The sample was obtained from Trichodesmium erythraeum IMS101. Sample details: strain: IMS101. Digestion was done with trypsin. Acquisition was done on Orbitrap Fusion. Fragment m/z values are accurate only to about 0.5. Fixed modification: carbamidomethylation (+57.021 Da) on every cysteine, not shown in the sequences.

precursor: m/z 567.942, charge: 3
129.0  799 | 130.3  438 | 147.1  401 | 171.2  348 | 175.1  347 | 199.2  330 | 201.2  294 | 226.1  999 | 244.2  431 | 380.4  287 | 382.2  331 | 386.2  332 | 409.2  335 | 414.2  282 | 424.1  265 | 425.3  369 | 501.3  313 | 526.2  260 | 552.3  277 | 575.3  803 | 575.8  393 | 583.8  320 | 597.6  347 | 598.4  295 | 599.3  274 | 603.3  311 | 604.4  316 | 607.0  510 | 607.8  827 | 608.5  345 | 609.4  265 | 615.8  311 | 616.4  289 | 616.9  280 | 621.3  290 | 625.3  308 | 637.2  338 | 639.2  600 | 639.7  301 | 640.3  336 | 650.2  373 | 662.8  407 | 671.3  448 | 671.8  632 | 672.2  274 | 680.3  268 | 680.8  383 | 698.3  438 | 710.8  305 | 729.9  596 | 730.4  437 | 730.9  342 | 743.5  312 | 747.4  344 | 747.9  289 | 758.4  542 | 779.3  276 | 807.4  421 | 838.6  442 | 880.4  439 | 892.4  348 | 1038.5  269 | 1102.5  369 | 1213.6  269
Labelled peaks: 147.1 (y1 +K), 807.4 (y7), 1102.5 (y10 +GTH), 615.8 (y11^2 +Q), 680.8 (y12^2 +E), 729.9 (y13^2 +V), 779.3 (y14^2 +V), 244.2 (b3 +GSV), 758.4 (b8), 1213.6 (y11-17)
Proposed sequence: GSVVEQGTHDELM[+15.9949]GVK
Estimated probability: 99%
Calculated monoisotopic mass: 1700.8039 Da
Cleavages seen: 8 of 15
Species: Trichodesmium erythraeum
Neutral mass: 1700.804 Da
Stretches of unproven order: G1-S2, G7-T8, D10-V15